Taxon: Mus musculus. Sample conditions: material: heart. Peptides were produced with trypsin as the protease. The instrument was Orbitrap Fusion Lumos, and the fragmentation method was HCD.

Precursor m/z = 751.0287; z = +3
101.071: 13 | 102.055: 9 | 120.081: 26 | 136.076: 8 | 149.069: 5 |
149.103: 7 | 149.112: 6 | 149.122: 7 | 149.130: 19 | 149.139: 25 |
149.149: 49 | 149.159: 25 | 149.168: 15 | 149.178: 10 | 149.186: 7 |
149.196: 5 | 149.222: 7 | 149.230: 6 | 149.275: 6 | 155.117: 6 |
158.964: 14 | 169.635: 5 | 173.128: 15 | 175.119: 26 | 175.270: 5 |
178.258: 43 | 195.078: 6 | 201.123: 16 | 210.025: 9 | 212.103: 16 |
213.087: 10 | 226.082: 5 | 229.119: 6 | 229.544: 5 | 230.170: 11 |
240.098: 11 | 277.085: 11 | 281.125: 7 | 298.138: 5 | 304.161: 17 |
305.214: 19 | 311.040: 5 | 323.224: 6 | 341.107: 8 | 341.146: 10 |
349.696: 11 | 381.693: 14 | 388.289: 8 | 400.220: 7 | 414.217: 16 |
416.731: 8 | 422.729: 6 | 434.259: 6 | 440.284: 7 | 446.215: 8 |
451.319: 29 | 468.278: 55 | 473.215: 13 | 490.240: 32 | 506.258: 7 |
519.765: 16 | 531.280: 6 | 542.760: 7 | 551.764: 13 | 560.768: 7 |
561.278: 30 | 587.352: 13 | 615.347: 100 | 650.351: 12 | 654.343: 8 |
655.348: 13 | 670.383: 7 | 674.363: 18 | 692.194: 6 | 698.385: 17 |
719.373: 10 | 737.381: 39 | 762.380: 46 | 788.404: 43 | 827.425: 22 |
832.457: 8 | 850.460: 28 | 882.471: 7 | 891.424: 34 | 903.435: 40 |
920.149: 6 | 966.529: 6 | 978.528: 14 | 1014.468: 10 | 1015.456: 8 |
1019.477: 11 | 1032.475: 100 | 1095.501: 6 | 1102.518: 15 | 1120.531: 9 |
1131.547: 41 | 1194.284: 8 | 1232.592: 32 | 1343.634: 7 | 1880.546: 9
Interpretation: (+304.21)-YFM(+15.99)EQTVEDNLAWER
P(correct): 0.99
Modifications: a TMTpro tag on the N-terminus and oxidation on M3
Elemental formula: C94[13C]7H148N22[15N]2O32S
Theoretical neutral mass: 2250.0588 Da
Explained intensity: 54%
Backbone bonds with an ion: 14 of 14
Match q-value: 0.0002
Protein: Myomesin 2 (Myom2, Q14BI5)
Position in protein: 129-143
Taxon: Mus musculus
Neutral mass: 2250.064 Da
Order taken from the database: none
Explained peaks:
ion	m/z
imm. Q	101.071
imm. E	102.055
imm. F	120.081
imm. Y	136.076
int(TV-CO)	173.128
y1	175.119
int(TV)	201.123
int(VE)	229.119
int(M(+15.99)E)	277.085
y2	304.161
cleaved tag	305.214
a1	440.284
b1	468.278
y3-NH3	473.215
y3	490.240
y4	561.278
a2	587.352
b2	615.347
y5	674.363
b3-CH4SO	698.385
b3	762.380
y6	788.404
b4-CH4SO	827.425
b4	891.424
y7	903.435
y8-H2O	1014.468
y8-NH3	1015.456
b5	1019.477
y8	1032.475
b6-H2O	1102.518
b6	1120.531
y9	1131.547
y10	1232.592
y11-NH3	1343.634